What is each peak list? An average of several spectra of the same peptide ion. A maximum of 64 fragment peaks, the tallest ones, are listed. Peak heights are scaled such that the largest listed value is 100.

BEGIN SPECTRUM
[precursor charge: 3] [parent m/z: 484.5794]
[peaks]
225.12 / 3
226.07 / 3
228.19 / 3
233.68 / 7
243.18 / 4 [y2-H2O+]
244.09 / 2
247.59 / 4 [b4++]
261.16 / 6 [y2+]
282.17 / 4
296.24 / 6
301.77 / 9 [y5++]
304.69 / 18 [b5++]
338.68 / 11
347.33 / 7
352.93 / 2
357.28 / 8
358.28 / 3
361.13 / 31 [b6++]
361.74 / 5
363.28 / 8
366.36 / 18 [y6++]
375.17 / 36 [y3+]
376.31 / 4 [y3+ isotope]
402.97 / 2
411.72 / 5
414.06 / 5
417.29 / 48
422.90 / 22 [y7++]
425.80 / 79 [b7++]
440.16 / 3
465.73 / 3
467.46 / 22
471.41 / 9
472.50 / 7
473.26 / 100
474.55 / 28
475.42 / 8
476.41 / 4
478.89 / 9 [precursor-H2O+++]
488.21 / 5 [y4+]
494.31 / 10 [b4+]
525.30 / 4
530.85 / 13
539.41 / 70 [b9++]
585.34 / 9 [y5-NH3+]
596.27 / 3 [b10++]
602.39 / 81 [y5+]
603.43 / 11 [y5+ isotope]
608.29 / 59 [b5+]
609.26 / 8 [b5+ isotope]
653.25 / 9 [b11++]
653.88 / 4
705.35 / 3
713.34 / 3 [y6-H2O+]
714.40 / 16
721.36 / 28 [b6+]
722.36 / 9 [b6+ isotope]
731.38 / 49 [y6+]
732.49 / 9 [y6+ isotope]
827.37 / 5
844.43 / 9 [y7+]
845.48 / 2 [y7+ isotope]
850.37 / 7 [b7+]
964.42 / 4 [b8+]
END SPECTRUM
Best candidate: HENINIENINNK - 0.99
Formula: C60H98N20O22; Theoretical neutral mass: 1450.7165 Da; Matched intensity: 63%; Bonds covered: 8 of 11; Order not shown by the fragments: H1-I4

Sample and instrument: Origin (species): Plasmodium falciparum. Fragmentation was done with CID. Fragment masses are of low resolution, good to about 0.5 m/z.